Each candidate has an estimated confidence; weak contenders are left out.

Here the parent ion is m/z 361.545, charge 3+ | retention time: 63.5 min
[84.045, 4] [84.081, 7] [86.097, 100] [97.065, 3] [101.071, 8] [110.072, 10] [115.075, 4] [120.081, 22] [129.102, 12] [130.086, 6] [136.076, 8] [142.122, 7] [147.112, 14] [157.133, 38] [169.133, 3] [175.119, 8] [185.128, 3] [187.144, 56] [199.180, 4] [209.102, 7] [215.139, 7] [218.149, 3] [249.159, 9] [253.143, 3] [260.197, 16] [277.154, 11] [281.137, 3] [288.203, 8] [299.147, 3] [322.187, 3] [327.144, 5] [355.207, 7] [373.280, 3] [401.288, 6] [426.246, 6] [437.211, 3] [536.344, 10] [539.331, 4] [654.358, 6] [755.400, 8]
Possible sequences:
- TIITDIAHAK 99%
PTMs: none | Share of listed intensity explained: 67%
Matched peaks: 84.081 immonium K-NH3; 86.097 immonium L/I; 110.072 immonium H; 129.102 y1-H2O; 130.086 y1-NH3; 147.112 y1; 157.133 internal IA-CO; 185.128 internal IA; 187.144 a2; 209.102 internal AH; 215.139 b2; 218.149 y2; 322.187 internal IAH; 355.207 y3; 426.246 y4; 437.211 internal DIAH; 539.331 y5; 654.358 y6; 755.400 y7

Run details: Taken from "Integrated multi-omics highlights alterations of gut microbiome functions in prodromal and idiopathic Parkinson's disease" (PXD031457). Conditions of this sample: organism: human gut metagenome; material: feces. The proteins had been digested by trypsin. Spectrometer: Q Exactive HF.